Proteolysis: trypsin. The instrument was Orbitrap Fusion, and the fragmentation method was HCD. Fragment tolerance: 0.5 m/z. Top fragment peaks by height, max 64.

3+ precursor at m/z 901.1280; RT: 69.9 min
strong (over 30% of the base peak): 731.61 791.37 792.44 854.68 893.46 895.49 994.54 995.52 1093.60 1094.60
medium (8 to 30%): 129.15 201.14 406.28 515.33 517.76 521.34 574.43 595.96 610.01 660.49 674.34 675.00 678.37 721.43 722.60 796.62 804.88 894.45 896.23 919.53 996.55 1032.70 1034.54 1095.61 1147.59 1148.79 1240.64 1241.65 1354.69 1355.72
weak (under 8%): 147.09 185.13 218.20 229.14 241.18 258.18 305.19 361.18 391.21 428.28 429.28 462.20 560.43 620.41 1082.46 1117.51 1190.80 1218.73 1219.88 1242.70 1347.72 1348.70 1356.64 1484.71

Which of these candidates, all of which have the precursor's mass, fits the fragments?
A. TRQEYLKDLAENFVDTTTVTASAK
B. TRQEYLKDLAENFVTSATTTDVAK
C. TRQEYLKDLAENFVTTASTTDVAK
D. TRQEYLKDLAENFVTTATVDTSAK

It is D, TRQEYLKDLAENFVTTATVDTSAK.

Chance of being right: 0.99
Fragment matches: y1-H2O (129.15) | y1 (147.09) | y2-NH3 (201.14) | y2 (218.20) | b2-NH3 (241.18) | b2 (258.18) | y3 (305.19) | y7++ (361.18) | y4 (406.28) | b4 (515.33) | b8++ (517.76) | y5 (521.34) | b9++ (574.43) | b10++ (610.01) | y6 (620.41) | b11++ (674.34) | b5 (678.37) | y7 (721.43) | b12++ (731.61) | b6 (791.37) | y8 (792.44) | b13++ (804.88) | b14++ (854.68) | y9 (893.46) | y9 isotope (894.45) | precursor-H2O+++ (895.49) | b15-H2O++ (896.23) | b7 (919.53) | y10 (994.54) | y10 isotope (995.52) | b18-H2O++ (1032.70) | b8 (1034.54) | y11 (1093.60) | y11 isotope (1094.60) | b9 (1147.59) | b20++ (1148.79) | b10 (1218.73) | b10 isotope (1219.88) | y12 (1240.64) | y12 isotope (1241.65) | b11 (1347.72) | b11 isotope (1348.70) | y13 (1354.69) | y13 isotope (1355.72)